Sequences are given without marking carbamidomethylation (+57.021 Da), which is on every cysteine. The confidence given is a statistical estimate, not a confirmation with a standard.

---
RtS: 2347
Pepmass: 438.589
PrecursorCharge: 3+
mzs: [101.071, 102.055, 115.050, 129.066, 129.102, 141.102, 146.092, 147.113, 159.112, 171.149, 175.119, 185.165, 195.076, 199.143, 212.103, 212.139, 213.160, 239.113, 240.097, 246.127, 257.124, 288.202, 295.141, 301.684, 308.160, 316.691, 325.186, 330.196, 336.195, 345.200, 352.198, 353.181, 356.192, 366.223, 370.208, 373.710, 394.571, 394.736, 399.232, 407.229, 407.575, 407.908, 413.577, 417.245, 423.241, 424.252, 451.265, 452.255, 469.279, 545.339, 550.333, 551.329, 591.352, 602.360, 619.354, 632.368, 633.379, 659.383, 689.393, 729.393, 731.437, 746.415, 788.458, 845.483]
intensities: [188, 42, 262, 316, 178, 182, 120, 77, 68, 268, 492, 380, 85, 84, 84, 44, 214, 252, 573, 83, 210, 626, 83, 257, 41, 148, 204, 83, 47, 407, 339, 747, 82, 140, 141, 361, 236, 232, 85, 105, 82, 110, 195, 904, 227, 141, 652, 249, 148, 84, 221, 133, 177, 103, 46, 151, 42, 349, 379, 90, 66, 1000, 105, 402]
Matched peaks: 175.119: y1 +R; 288.202: y2 +L; 417.245: y3 +E; 659.383: y4 +K[+114.0429]; 330.196: y4++; 746.415: y5 +S; 373.710: y5++; 845.483: y6 +V; 423.241: y6++; 257.124: b2 +QQ; 370.208: b3 +L; 469.279: b4 +V; 399.232: y3-H2O; 729.393: y5-NH3; 239.113: b2-H2O; 240.097: b2-NH3; 352.198: b3-H2O; 353.181: b3-NH3; 451.265: b4-H2O; 550.333: b5-H2O; 101.071: a1; 171.149: VV-CO internal; 185.165: LV-CO internal; 199.143: VV internal; 213.160: LV internal; 102.055: immonium E
ID: QQLVVSK[+114.0429]ELR
Match confidence: almost certain
Explained intensity: 62%; Backbone bonds with an ion: 8 of 9; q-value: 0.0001

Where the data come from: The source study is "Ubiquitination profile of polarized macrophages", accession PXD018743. The analysed material came from Mus musculus. Sample details: material: macrophages; treatment: lipopolysaccharide; extract: K-ε-GG ubiquitin remnant peptide enrichment. Proteolysis: trypsin. Instrument used: Q Exactive. Fragmentation used: HCD.